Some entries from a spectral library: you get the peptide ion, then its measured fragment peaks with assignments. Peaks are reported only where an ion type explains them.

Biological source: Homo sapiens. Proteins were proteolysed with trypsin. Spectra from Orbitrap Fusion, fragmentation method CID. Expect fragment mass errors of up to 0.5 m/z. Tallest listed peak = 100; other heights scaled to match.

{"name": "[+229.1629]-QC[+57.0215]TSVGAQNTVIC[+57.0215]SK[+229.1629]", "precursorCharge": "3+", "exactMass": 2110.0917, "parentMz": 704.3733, "peaks": [[1376.71, 2, "b11 iso1"], [1375.73, 5, "b11"], [1276.70, 1, "b10"], [1175.62, 2, "b9"], [1062.71, 1, "b8 iso1"], [1061.64, 4, "b8"], [1050.64, 1, "y7"], [868.68, 12, "b14++ or y14-H2O++"], [859.67, 3, "b14-H2O++"], [835.74, 9, "y5"], [825.16, 11, "b13++"], [805.60, 7, "b5"], [745.13, 41, "b12++"], [736.49, 77, "y4"], [688.55, 34, "b11++"], [679.55, 100, "b11-H2O++"], [639.01, 27, "b10++"], [629.91, 17, "b10-H2O++"], [623.42, 33, "y3"], [588.43, 4, "b9++"], [467.31, 2, "b7++"], [464.38, 2, "y2 iso1"], [463.35, 17, "y2"], [377.37, 2, "y1 iso1"], [376.31, 13, "y1"], [368.79, 6, "y4++"]]}
Chance of being right: 0.99